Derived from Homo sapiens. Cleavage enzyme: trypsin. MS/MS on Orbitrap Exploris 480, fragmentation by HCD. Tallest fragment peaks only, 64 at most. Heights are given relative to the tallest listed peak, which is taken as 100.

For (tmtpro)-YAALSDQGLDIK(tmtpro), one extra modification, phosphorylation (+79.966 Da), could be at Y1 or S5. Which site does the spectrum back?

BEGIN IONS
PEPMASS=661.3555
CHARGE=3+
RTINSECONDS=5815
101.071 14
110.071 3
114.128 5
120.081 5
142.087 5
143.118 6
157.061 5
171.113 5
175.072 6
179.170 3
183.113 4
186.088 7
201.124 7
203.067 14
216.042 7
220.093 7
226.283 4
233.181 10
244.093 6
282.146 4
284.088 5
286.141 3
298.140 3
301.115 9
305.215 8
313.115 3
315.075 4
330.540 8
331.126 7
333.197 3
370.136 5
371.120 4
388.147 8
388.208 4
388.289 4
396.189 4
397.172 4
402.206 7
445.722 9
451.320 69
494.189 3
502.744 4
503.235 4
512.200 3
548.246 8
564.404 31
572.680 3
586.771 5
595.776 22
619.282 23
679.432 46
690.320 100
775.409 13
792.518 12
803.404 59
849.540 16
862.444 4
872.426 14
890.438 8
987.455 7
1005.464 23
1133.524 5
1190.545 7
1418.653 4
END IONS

b2 at 619.282, b3 at 690.320 and b4 at 803.404: consistent with Y1, not with S5. So it is Y1: (tmtpro)-Y(ph)AALSDQGLDIK(tmtpro).

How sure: 99%
Interpreted peaks: 101.071: Imm-Q, 143.118: internal-GL-CO, 171.113: internal-GL, 175.072: internal-SD-CO, 183.113: internal-LS-H2O, 186.088: internal-QG, 201.124: internal-LS, 203.067: internal-SD, 216.042: Imm-Y(ph), 244.093: internal-DQ, 286.141: internal-GLD, 301.115: internal-DQG, 305.215: whole tag, 313.115: internal-SDQ-H2O, 331.126: internal-SDQ, 388.147: internal-SDQG, 451.320: y1, 548.246: b1, 564.404: y2, 619.282: b2, 679.432: y3, 690.320: b3, 775.409: a4, 792.518: y4, 803.404: b4, 849.540: y5, 862.444: a5, 872.426: b5-H2O, 890.438: b5, 987.455: b6-H2O, 1005.464: b6, 1133.524: b7, 1190.545: b8, 1418.653: b10